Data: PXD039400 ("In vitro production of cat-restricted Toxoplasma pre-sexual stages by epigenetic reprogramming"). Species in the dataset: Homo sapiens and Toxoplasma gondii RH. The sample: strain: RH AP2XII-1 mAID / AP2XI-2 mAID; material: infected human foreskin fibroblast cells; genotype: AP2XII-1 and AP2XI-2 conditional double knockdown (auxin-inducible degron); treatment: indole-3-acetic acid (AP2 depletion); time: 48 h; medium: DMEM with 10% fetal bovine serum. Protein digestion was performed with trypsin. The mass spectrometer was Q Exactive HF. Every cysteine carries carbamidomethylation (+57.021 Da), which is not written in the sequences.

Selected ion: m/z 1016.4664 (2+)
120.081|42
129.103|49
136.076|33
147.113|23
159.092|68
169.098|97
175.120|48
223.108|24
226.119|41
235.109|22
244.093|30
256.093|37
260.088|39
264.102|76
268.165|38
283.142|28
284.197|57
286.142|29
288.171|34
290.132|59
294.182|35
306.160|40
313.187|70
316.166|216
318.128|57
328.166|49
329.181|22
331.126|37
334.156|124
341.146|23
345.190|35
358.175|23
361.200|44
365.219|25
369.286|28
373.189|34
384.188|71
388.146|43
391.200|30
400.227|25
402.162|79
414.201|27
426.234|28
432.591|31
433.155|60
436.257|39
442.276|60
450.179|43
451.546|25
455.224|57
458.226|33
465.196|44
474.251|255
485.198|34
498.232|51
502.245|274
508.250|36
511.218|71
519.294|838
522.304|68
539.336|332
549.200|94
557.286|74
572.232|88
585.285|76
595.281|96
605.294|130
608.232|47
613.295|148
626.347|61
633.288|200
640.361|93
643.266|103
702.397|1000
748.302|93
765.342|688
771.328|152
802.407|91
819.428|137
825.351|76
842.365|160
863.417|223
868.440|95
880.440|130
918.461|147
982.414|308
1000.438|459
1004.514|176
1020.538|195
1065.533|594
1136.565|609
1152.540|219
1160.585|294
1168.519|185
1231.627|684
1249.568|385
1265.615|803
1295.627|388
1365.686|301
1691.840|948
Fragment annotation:
y(2) 264.102
y(3) 450.179
y(6) 765.342
b(4) 388.146
b(5) 485.198
b(6) 572.232
b(7) 643.266
b(8) 771.328
b(9) 842.365
b(11) 1000.438
b(13) 1168.519
y(3)-NH3 433.155
y(6)-NH3 748.302
b(3)-H2O 256.093
b(9)-NH3 825.351
b(11)-H2O 982.414
b(14)-H2O 1249.568
internal PAV 268.165
internal ANP 283.142
internal PAF 316.166
internal SAQA 358.175
internal PAVP 365.219
internal PSAQ 384.188
internal PAVPA 436.257
internal PSAQA 455.224
internal FWM 465.196
internal PAFW 502.245
internal PAFWM 633.288
imm F 120.081
imm W 159.092
Call: DSANPSAQAGTPAVPAFWMN - firm
PTMs: none | Monoisotopic mass: 2030.9156 Da | Explained intensity: 27% | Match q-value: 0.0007 | Order taken from the database: D1-N4, G10-T11, P12-A13, P15-F17, M19-N20